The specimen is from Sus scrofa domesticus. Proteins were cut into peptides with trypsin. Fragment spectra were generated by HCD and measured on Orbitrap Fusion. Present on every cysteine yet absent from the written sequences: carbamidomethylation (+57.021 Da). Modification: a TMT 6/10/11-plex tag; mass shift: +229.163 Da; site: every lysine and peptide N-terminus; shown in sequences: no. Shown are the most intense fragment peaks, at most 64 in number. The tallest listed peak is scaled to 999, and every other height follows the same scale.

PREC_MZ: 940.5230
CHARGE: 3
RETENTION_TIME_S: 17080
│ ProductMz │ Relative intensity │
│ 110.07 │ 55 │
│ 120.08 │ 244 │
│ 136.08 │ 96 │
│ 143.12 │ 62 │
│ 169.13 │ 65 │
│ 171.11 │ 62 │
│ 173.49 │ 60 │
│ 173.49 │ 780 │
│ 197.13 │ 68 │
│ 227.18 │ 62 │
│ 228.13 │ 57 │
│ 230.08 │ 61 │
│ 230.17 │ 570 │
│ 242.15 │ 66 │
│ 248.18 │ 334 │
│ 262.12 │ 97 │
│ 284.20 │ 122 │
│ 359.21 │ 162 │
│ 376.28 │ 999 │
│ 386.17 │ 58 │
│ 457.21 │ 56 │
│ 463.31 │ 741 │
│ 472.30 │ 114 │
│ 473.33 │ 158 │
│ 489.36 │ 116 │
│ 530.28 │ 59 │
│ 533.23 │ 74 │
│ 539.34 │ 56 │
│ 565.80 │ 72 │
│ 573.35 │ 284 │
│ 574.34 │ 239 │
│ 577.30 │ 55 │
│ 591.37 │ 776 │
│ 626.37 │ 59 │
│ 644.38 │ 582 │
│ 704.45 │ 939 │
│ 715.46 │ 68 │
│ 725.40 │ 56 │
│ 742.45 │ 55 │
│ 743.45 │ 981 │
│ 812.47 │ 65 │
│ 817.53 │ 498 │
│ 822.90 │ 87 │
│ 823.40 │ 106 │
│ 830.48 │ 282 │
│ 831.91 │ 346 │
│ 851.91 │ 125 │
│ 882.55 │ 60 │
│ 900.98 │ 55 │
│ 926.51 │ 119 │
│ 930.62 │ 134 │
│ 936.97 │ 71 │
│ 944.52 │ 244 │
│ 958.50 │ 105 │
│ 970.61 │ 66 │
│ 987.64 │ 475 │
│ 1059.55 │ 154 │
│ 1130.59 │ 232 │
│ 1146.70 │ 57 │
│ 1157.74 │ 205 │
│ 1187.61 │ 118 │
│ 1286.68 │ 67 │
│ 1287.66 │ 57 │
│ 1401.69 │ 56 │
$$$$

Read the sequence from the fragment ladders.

The neutral mass of the precursor (m/z 940.5230, 3+) is 2818.547 Da.

y ladder, starting at 19.018 for water plus a proton, read from the C-terminus:
y1 376.28: +357.26 = K(+229.16)
y2 463.31: +87.03 = S
y3 591.37: +128.06 = Q
y4 704.45: +113.08 = L/I
y5 817.53: +113.08 = L/I
y6 930.62: +113.09 = L/I
y7 987.64: +57.02 = G
y9 1157.74: +170.10 = a mass that would fit A + V, or G + L/I
Whole peptide (MH+) minus the last y ion: 1661.81 = an unresolved gap

From the N-terminus, the b series, with one proton (1.007) as its origin:
b1 359.21: +358.20 = E with the terminal +229.16
b2 472.30: +113.09 = L/I
b3 573.35: +101.05 = T
b4 644.38: +71.03 = A
b5 743.45: +99.07 = V
b6 830.48: +87.03 = S
b7 944.52: +114.04 = N
b8 1059.55: +115.03 = a gap consistent with D
b9 1130.59: +71.04 = A
b10 1187.61: +57.02 = G
b11 1286.68: +99.07 = V
b12 1401.69: +115.01 = D

Given the precursor mass, the b ion at 1401.69 and the y ion at 1157.74 break bonds that are 261.13 apart: an unresolved gap

The steps fix ELTAVSN(115.03 Da)AGVD(261.13 Da)(170.10 Da)GLLLQSK, where a mass stands for residues that they leave open. L stands for leucine or isoleucine, which have the same mass.

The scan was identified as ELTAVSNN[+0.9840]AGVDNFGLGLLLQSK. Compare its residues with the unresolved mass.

115.03: N[+0.9840], 115.027 by calculation
261.13: NF, 261.111 by calculation
170.10: GL, 170.106 by calculation
The whole peptide comes to 2818.548 Da, against 2818.547 measured.

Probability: 0.99
Interpreted peaks: 120.08 imm(F), 143.12 int AV-CO, 171.11 int AV, 227.18 int LL, 228.13 int AGV, 230.08 int NN[+0.9840], 230.17 whole tag, 242.15 int LQ, 262.12 int NF, 284.20 int LGL, 359.21 b1+, 376.28 y1+, 386.17 int GVDN, 463.31 y2+, 472.30 b2+, 573.35 b3+, 574.34 y3-NH3+, 591.37 y3+, 626.37 b4-H2O+, 644.38 b4+, 704.45 y4+, 715.46 a5+, 743.45 b5+, 812.47 b6-H2O+, 817.53 y5+, 830.48 b6+, 926.51 b7-H2O+, 930.62 y6+, 944.52 b7+, 970.61 y7-NH3+, 987.64 y7+, 1059.55 b8+, 1130.59 b9+, 1157.74 y9+, 1187.61 b10+, 1286.68 b11+, 1401.69 b12+